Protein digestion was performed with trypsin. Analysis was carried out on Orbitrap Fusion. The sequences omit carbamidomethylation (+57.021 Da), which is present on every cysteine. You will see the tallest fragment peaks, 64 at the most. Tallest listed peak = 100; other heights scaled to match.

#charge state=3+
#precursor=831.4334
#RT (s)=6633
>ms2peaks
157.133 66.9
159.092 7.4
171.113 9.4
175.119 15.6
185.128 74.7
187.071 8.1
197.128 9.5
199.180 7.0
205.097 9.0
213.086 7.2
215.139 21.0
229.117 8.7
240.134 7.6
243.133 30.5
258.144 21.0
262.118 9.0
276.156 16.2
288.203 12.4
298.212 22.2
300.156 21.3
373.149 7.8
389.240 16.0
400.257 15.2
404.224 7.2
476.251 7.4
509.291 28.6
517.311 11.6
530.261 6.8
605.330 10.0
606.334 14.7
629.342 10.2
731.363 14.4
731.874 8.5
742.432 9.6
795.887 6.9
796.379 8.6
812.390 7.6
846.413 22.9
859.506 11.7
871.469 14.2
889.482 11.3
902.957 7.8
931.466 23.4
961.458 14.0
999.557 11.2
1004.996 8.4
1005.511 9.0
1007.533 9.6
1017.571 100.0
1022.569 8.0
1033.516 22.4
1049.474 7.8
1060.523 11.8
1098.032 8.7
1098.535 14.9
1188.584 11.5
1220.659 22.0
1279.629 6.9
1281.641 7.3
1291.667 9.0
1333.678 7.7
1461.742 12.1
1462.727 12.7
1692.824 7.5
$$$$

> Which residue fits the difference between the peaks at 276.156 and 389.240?
Observed difference: 113.084. Matching residue: leucine or isoleucine (L/I). Residue mass: 113.084.

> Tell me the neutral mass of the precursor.
Using (m/z − 1.00728) × 3, the mass is 2491.278 Da.

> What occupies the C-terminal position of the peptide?
It is lysine (K).

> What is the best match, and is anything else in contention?
- AILEGFGLTEGANSDPREFVIEK (0.90)

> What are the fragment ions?
y2 at 276.156, y3 at 389.240, y8 at 1017.571, y8(2+) at 509.291, y11 at 1333.678, y13 at 1461.742, y13(2+) at 731.363, y14(2+) at 795.887, y15(2+) at 846.413, y16(2+) at 902.957, y17(2+) at 931.466, y18(2+) at 1004.996, y19(2+) at 1033.516, y20(2+) at 1098.032, b2 at 185.128, b3 at 298.212, y2-H2O at 258.144, y8-H2O at 999.557, a2 at 157.133, int GL at 171.113, int EG at 187.071, int LT-H2O at 197.128, int GF at 205.097, int DP at 213.086, int LT at 215.139, int LE at 243.133, int GFG at 262.118, int LEG at 300.156, int PREFV at 629.342, y20(2+)+i at 1098.535

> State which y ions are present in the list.
y2, y3, y8, y11, y13, y14, y15, y16, y17, y18, y19 and y20.